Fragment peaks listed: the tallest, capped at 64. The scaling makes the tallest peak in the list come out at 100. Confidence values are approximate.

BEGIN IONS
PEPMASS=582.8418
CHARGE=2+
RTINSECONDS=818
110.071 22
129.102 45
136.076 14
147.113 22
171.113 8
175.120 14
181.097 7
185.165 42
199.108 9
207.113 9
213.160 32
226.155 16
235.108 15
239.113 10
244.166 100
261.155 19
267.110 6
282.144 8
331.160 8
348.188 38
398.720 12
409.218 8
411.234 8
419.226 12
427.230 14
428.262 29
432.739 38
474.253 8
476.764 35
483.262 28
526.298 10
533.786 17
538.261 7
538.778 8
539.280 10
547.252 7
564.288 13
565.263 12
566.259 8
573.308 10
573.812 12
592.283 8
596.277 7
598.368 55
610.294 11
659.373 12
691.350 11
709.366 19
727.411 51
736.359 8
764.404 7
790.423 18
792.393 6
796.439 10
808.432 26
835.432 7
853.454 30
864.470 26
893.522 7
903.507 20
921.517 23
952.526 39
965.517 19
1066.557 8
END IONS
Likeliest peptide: LVVGHSNTIPK
Match confidence: 99%
Mods: none; Formula: C52H89N15O15; Error: +2.4 ppm; Explained intensity: 45%; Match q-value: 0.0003; Neutral mass: 1163.669 Da; Termini: one end was not made by the enzyme; Residues the ladder does not order: S6-T8
Annotated peaks: 147.11 (y1); 244.17 (y2); 659.37 (y6); 796.44 (y7); 398.72 (y7++); 853.45 (y8); 427.23 (y8++); 952.53 (y9); 476.76 (y9++); 526.30 (y10++); 213.16 (b2); 808.43 (b8); 921.52 (b9); 129.10 (y1-H2O); 226.16 (y2-H2O); 790.42 (b8-H2O); 903.51 (b9-H2O); 185.17 (a2); 893.52 (a9); 110.07 (immonium H)

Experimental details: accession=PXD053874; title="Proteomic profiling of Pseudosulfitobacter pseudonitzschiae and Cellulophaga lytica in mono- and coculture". Species in the dataset: Cellulophaga lytica and Pseudosulfitobacter pseudonitzschiae. The sample: material: cells from agar colonies; medium: RMAR agar (1.2% agar). Cleaved with trypsin. Spectra were recorded on Orbitrap Exploris 480 using HCD fragmentation.